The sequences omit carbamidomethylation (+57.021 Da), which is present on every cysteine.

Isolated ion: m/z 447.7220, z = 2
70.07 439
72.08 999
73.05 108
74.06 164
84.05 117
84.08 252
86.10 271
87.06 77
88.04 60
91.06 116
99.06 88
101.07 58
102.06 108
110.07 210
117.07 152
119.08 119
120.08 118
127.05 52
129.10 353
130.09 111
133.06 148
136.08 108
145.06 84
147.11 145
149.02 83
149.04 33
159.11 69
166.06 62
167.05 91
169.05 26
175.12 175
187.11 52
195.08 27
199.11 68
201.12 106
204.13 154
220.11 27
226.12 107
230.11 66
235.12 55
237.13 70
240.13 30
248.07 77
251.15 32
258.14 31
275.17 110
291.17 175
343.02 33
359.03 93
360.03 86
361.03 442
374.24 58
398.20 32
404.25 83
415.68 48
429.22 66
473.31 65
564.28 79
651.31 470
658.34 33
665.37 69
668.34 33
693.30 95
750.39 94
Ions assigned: 72.08 Imm-V; 651.31 y6; 129.10 y1-H2O; 86.10 Imm-L/I; 84.08 Imm-K-NH3; 291.17 y3; 204.13 y2; 117.07 a2; 147.11 y1; 130.09 y1-NH3; 226.12 b3-H2O; 750.39 y7; 145.06 b2; 404.25 y4; 564.28 y5; 127.05 b2-H2O; 187.11 y2-NH3; 258.14 int(ISG); 240.13 int(ISG-H2O)
Candidates, best first: {"GSVSCISGK": "50%", "GSVSCLSGK": "50%"}
The sequence fits with Ile and with Leu.
Measured neutral mass: 893.429 Da

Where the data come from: The peptides result from digestion with trypsin. The experiment used Q Exactive Plus as its mass spectrometer.